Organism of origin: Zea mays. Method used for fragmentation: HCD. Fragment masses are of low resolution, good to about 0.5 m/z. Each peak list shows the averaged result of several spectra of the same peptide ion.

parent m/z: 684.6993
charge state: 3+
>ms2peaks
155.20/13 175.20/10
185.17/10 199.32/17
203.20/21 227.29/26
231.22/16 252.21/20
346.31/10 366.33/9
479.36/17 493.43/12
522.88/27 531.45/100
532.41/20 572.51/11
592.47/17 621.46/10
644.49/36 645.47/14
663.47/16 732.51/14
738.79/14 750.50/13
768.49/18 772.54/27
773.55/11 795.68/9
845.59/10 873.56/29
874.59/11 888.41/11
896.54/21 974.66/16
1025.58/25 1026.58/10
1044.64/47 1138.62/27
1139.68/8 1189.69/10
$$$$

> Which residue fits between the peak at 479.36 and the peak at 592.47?
The gap equals 113.11 and corresponds to leucine or isoleucine (L/I), which has a residue mass of 113.08.

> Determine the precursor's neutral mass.
Result 2051.076 Da; calc: (m/z − 1.00728) × 3.

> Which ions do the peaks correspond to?
175.20 (y1), 252.21 (b2), 346.31 (y3-NH3), 366.33 (b3), 479.36 (b4), 531.45 (y5), 532.41 (y5 iso1), 592.47 (b5), 644.49 (y6), 663.47 (b6), 732.51 (b7-H2O), 750.50 (b7), 772.54 (y7), 773.55 (y7 iso1), 845.59 (b17++ or b8-H2O), 873.56 (y8), 874.59 (y8 iso1), 974.66 (y9), 1189.69 (y12)

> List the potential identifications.
NHNLLASLGGTTTQLPATSR, very strong, 99%

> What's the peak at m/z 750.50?
At m/z 750.50: b7, corresponding to the first 7 residues (NHNLLAS), charge 1+.

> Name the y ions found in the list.
y1, y5, y6, y7, y8, y9 and y12.